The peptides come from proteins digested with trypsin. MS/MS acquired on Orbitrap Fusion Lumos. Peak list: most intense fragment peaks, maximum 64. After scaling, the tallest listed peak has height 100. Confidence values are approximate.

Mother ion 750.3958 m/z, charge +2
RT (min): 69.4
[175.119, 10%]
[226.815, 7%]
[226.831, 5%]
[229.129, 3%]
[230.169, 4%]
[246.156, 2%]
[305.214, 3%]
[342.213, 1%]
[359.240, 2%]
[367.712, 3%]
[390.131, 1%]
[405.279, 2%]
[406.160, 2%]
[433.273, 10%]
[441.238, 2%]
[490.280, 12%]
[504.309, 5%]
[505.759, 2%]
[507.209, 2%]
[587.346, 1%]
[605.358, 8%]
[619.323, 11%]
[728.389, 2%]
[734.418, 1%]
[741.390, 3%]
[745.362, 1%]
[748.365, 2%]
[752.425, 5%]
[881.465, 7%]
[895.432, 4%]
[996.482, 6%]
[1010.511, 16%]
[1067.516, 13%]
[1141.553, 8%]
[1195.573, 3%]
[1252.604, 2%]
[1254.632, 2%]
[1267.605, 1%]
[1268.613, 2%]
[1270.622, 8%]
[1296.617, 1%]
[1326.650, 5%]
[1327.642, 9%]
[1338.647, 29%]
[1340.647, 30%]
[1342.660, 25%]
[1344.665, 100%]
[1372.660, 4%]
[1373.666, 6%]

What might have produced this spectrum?
[TMTpro]-QATFEEMIAR, 99%

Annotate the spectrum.
y1 (175.119) | y2 (246.156) | y3 (359.240) | y4 (490.280) | y5 (619.323) | y6 (748.365) | y7 (895.432) | y8 (996.482) | y9 (1067.516) | b1 (433.273) | b2 (504.309) | b3 (605.358) | b4 (752.425) | b5 (881.465) | b6 (1010.511) | b7 (1141.553) | b8 (1254.632) | y2-NH3 (229.129) | y3-NH3 (342.213) | b3-H2O (587.346) | b4-H2O (734.418) | a1 (405.279) | parent-H2O^2+ (741.390) | int EEM (390.131) | int FEE (406.160) | int TFEE (507.209) | tag ion (305.214)

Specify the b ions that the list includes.
b1, b2, b3, b4, b5, b6, b7 and b8.

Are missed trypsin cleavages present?
None.